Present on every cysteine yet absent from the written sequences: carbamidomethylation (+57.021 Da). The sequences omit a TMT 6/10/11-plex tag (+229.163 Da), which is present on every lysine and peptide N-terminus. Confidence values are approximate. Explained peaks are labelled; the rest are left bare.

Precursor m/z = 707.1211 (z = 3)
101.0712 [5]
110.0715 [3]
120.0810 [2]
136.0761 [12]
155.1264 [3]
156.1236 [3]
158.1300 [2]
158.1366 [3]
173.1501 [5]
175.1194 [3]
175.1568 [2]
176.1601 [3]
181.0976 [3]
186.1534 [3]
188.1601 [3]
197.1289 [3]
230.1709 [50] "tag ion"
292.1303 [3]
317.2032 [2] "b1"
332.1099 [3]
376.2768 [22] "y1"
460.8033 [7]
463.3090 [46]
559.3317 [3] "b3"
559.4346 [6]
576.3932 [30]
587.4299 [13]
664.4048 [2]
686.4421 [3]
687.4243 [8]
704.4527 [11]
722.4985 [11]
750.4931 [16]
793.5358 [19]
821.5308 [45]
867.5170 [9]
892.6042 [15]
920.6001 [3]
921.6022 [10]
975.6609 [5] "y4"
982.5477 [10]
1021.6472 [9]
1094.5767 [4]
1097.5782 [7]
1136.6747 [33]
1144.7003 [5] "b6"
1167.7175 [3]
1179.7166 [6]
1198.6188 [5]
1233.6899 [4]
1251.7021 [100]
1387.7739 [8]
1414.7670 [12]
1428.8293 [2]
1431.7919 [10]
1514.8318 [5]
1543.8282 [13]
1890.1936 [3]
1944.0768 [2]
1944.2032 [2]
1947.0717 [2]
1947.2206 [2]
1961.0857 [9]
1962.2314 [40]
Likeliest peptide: SIEIKDELKK, 90%
Molecular formula: C85[13C]16H175N17[15N]4O26; Theoretical neutral mass: 2118.3435 Da; Precursor error: -1.0 ppm; Intensity explained: 13%; Bonds covered: 4 of 9; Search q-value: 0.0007; Taxon: Homo sapiens; Precursor neutral mass: 2118.341 Da; Stretches of unproven order: I2-E3, I4-D6, E7-K9

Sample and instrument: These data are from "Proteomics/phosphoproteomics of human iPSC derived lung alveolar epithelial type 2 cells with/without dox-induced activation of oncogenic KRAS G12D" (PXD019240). Sample source (organism): Homo sapiens. Recorded for this sample: strain: iPSC line with NKX2-1 GFP and SFTPC tdTomato reporters; material: iPSC-derived alveolar epithelial type 2 cells; genotype: doxycycline-inducible KRAS G12D in AAVS1; extract: whole proteome; tmt mix: doxycycline vs vehicle. The proteins were cleaved with trypsin. Spectrometer: Q Exactive HF-X. Fragment peaks have been charge-reduced to 1+ wherever their charge could be determined.